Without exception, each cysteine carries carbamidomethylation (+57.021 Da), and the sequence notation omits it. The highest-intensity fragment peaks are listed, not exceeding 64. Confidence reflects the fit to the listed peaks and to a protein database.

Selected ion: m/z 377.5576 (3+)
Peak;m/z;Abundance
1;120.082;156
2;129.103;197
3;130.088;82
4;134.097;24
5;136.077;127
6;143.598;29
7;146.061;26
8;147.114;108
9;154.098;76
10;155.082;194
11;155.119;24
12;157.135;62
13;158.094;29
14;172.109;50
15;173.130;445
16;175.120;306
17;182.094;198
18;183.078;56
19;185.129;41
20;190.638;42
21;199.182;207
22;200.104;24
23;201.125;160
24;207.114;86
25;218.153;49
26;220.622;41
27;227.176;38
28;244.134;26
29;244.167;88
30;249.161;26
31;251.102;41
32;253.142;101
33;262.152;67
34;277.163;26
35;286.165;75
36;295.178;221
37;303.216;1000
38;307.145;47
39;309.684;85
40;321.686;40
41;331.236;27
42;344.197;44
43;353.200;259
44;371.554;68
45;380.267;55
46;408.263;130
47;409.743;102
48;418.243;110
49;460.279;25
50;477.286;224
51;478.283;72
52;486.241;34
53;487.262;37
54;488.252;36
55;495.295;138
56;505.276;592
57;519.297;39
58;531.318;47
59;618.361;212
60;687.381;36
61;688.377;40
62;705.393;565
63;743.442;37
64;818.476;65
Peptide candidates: {"QALISLSDKR": 0.99}
Mods: none | Molecular formula: C48H87N15O16 | Calculated mass: 1129.6455 Da | Bond coverage: 8 of 9 | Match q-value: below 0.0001
Interpreted peaks:
y2-NH3++	143.60
AL-CO internal	157.14
y1-NH3	158.09
a2	172.11
IS-CO internal	173.13
y1	175.12
b2-H2O	182.09
b2-NH3	183.08
AL internal	185.13
LI-CO internal	199.18
b2	200.10
IS internal	201.13
LI internal	227.18
y4-H2O++	244.13
y4++	253.14
b3-H2O	295.18
y2	303.22
y5++	309.68
y6-H2O++	344.20
y6++	353.20
precursor-H2O+++	371.55
b4-H2O	408.26
y7++	409.74
y3	418.24
y4-H2O	487.26
y4-NH3	488.25
b5-H2O	495.30
y4	505.28
y5	618.36
y6-H2O	687.38
y6	705.39
y7	818.48

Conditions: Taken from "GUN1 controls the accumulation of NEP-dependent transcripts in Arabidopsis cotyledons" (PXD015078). Organism: Arabidopsis thaliana. Sample details: strain: Col-0; genotype: wild type; material: seedlings (cotyledons); treatment: lincomycin; time: 6 days after sowing; extract: soluble protein fraction. The sample was digested using trypsin. Instrument used: Q Exactive.